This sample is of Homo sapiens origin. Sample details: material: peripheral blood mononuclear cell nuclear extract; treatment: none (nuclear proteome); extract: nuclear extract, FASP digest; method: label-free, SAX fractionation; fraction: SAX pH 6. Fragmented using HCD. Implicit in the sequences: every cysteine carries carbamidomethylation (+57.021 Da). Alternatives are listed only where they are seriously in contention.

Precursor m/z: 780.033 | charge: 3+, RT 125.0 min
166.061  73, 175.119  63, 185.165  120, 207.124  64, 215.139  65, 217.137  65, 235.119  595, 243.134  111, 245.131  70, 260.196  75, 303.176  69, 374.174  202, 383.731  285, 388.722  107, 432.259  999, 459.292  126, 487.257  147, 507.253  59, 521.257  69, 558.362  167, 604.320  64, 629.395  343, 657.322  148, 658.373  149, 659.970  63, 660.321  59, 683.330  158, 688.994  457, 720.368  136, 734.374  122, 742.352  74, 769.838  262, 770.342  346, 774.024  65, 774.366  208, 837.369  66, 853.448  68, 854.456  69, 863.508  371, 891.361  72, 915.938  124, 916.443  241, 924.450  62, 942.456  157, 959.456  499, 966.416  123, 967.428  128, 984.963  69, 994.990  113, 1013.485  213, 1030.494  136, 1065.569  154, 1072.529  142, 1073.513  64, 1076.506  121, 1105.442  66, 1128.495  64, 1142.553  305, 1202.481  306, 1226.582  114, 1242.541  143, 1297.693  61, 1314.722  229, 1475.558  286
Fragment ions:
mz,ion
260.196,y2
459.292,y5
558.362,y6
629.395,y7
383.731,y8^2
863.508,y9
432.259,y9^2
1065.569,y11
915.938,y17^2
688.994,y19^3
837.369,b8
966.416,b9
1475.558,b13
742.352,y14-H2O^2
774.024,parent-H2O^3
916.443,y17^2 13C
Peptide: ASDPHSLEEFCSDPHAVAGALK (prob. 90%)
Modified residues: only the fixed ones; Explained intensity: 37%; Bond coverage: 11 of 21; Measured neutral mass: 2337.077 Da; Order taken from the database: A1-D3, P4-H5, S6-E8, F10-C11, S12-D13, A18-A20, L21-K22